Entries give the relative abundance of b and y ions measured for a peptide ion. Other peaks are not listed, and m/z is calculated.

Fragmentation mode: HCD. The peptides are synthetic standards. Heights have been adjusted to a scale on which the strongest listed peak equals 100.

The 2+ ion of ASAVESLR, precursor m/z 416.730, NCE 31
> 159.0764 : 30 "b2"
> 175.1190 : 17 "y1"
> 230.1135 : 8 "b3"
> 288.2030 : 4 "y2"
> 302.1767 : 7 "y5^2+"
> 329.1819 : 2 "b4"
> 375.2350 : 33 "y3"
> 504.2776 : 100 "y4"
> 603.3461 : 71 "y5"
> 674.3832 : 68 "y6"
> 761.4152 : 17 "y7"

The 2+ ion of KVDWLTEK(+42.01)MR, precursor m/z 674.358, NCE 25
> 175.1190 : 10 "y1"
> 228.1707 : 19 "b2"
> 343.1976 : 38 "b3"
> 476.2650 : 5 "y3"
> 529.2769 : 15 "b4"
> 605.3076 : 16 "y4"
> 642.3610 : 30 "b5"
> 706.3552 : 60 "y5"
> 819.4393 : 40 "y6"
> 872.4512 : 4 "b7"
> 1005.5186 : 56 "y7"
> 1120.5455 : 100 "y8"
> 1173.5973 : 5 "b9"
> 1219.6140 : 51 "y9"

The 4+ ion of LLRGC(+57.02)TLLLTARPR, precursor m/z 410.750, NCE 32
> 175.1190 : 19 "y1"
> 227.1754 : 11 "b2"
> 250.1586 : 4 "y4^2+"
> 272.1717 : 8 "y2"
> 300.6824 : 8 "y5^2+"
> 357.2245 : 39 "y6^2+"
> 413.7665 : 81 "y7^2+"
> 440.2980 : 3 "b4"
> 470.3085 : 27 "y8^2+"
> 471.9417 : 37 "y12^3+"
> 499.3099 : 6 "y4"
> 509.6364 : 100 "y13^3+"
> 520.8324 : 7 "y9^2+"
> 600.3576 : 15 "y5"
> 629.3585 : 10 "y11^2+"
> 701.3763 : 26 "b6"
> 713.4417 : 8 "y6"
> 814.4604 : 9 "b7"

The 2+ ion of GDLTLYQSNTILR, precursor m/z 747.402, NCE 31
> 173.0557 : 2 "b2"
> 175.1190 : 9 "y1"
> 286.1397 : 17 "b3"
> 288.2030 : 8 "y2"
> 387.1874 : 30 "b4"
> 401.2871 : 4 "y3"
> 497.7694 : 4 "y8^2+"
> 500.2715 : 8 "b5"
> 502.3347 : 5 "y4"
> 604.8353 : 1 "y10^2+"
> 616.3777 : 9 "y5"
> 663.3348 : 3 "b6"
> 703.4097 : 39 "y6"
> 831.4683 : 53 "y7"
> 994.5316 : 100 "y8"
> 1107.6157 : 34 "y9"
> 1208.6633 : 13 "y10"

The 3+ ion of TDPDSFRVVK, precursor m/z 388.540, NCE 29
> 147.1128 : 38 "y1"
> 217.0819 : 55 "b2"
> 246.1812 : 7 "y2"
> 345.2496 : 2 "y3"
> 368.2292 : 24 "y6^2+"
> 425.7427 : 25 "y7^2+"
> 474.2691 : 100 "y8^2+"
> 501.3507 : 8 "y4"
> 531.7825 : 6 "y9^2+"
> 648.4191 : 15 "y5"
> 735.4512 : 72 "y6"
> 850.4781 : 94 "y7"

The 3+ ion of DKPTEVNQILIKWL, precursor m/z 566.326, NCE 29
> 132.1019 : 36 "y1"
> 244.1292 : 27 "b2"
> 286.1397 : 4 "b5^2+"
> 318.1812 : 35 "y2"
> 335.6740 : 3 "b6^2+"
> 336.7258 : 13 "y5^2+"
> 392.6954 : 27 "b7^2+"
> 393.2678 : 5 "y6^2+"
> 442.2296 : 3 "b4"
> 446.2762 : 67 "y3"
> 456.7247 : 39 "b8^2+"
> 513.2667 : 11 "b9^2+"
> 559.3602 : 53 "y4"
> 569.8088 : 2 "b10^2+"
> 571.2722 : 35 "b5"
> 670.3406 : 37 "b6"
> 672.4443 : 100 "y5"
> 727.4243 : 6 "y12^2+"
> 783.4379 : 6 "b13^2+"
> 784.3835 : 23 "b7"
> 785.5284 : 24 "y6"
> 912.4421 : 65 "b8"
> 1025.5262 : 14 "b9"
> 1138.6102 : 6 "b10"
> 1251.6943 : 6 "b11"

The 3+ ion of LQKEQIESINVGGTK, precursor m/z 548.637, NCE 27
> 147.1128 : 3 "y1"
> 242.1499 : 23 "b2"
> 248.1605 : 2 "y2"
> 288.1610 : 1 "y6^2+"
> 305.1819 : 5 "y3"
> 314.1767 : 6 "b5^2+"
> 344.7030 : 4 "y7^2+"
> 362.2034 : 33 "y4"
> 370.2449 : 2 "b3"
> 370.7187 : 12 "b6^2+"
> 388.2191 : 4 "y8^2+"
> 435.2400 : 16 "b7^2+"
> 452.7404 : 2 "y9^2+"
> 461.2718 : 17 "y5"
> 478.7560 : 11 "b8^2+"
> 499.2875 : 8 "b4"
> 509.2824 : 2 "y10^2+"
> 535.2980 : 1 "b9^2+"
> 575.3148 : 73 "y6"
> 592.3195 : 4 "b10^2+"
> 627.3461 : 28 "b5"
> 641.8537 : 1 "b11^2+"
> 688.3988 : 25 "y7"
> 701.8804 : 81 "y13^2+"
> 740.4301 : 13 "b6"
> 749.3990 : 2 "b14^2+"
> 765.9097 : 37 "y14^2+"
> 775.4308 : 100 "y8"
> 869.4727 : 6 "b7"
> 904.4734 : 50 "y9"
> 956.5048 : 9 "b8"
> 1017.5575 : 6 "y10"
> 1069.5887 : 1 "b9"
> 1145.6161 : 2 "y11"
> 1274.6587 : 3 "y12"

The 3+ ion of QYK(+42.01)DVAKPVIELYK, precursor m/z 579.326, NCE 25
> 147.1128 : 7 "y1"
> 292.1292 : 5 "b2"
> 310.1761 : 5 "y2"
> 333.1971 : 1 "y5^2+"
> 423.2602 : 5 "y3"
> 431.2577 : 67 "y7^2+"
> 462.2347 : 1 "b3"
> 495.3051 : 20 "y8^2+"
> 530.8237 : 14 "y9^2+"
> 552.3028 : 7 "y4"
> 577.2617 : 4 "b4"
> 580.3579 : 29 "y10^2+"
> 637.8714 : 100 "y11^2+"
> 657.3586 : 3 "b11^2+"
> 665.3868 : 17 "y5"
> 676.3301 : 4 "b5"
> 722.9241 : 57 "y12^2+"
> 747.3672 : 9 "b6"
> 764.4553 : 8 "y6"
> 804.4558 : 20 "y13^2+"
> 861.5081 : 80 "y7"
> 989.6030 : 2 "y8"
> 1060.6401 : 1 "y9"

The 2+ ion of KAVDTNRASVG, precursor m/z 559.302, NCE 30
> 175.1077 : 6 "y2"
> 200.1394 : 23 "b2"
> 299.2078 : 14 "b3"
> 315.1663 : 7 "b6^2+"
> 414.2347 : 16 "b4"
> 428.7354 : 3 "b8^2+"
> 472.2514 : 23 "b9^2+"
> 521.7856 : 36 "b10^2+"
> 603.3209 : 6 "y6"
> 704.3686 : 38 "y7"
> 785.4265 : 5 "b7"
> 819.3955 : 57 "y8"
> 918.4639 : 100 "y9"
> 943.4955 : 6 "b9"
> 989.5010 : 86 "y10"